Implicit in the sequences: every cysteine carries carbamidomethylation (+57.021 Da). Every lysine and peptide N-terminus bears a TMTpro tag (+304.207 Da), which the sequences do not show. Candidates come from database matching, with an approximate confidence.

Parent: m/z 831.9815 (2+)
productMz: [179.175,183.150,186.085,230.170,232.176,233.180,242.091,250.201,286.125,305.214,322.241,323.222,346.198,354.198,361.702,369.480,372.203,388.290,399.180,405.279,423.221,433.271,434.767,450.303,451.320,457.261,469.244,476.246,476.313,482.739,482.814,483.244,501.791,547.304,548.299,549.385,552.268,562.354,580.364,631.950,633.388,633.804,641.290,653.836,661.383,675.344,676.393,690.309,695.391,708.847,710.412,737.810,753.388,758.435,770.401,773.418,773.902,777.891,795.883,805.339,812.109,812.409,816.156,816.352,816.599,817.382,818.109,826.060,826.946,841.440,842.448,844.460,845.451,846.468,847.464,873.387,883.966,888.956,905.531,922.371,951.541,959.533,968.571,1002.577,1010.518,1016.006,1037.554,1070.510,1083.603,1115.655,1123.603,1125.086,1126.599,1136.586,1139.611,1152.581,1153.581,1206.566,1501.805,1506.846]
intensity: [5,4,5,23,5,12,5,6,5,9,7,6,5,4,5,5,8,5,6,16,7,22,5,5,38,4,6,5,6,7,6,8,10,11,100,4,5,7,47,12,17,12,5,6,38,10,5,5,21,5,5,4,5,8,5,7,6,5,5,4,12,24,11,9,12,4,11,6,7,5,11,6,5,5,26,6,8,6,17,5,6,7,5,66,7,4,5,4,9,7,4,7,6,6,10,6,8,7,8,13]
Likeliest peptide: QDLPPLDEK
Posterior probability: 99%
PTMs: only the fixed ones
Chemical formula: C62[13C]14H125N13[15N]4O23
Calculated monoisotopic mass: 1661.9485 Da
Matched intensity: 44%
Bonds covered: 7 of 8
Protein match: Heat shock 70 kDa protein 4L (HSPA4L, O95757)
Position in protein: 186-194
Organism: Homo sapiens
Peak annotations: cleaved tag at 305.214 | a1 at 405.279 | internal DLPP at 423.221 | b1 at 433.271 | y1 at 451.320 | y6^2+ at 501.791 | b2 at 548.299 | internal PPLDE at 552.268 | y2-18 at 562.354 | y2 at 580.364 | a3 at 633.388 | b3 at 661.383 | y3 at 695.391 | b4 at 758.435 | y5 at 905.531 | b6-17 at 951.541 | b6 at 968.571 | y6 at 1002.577 | b7 at 1083.603 | y7 at 1115.655

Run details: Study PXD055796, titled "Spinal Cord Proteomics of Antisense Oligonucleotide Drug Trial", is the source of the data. Taxon: Homo sapiens. Digestion enzyme: trypsin. Setup: Orbitrap Astral, HCD.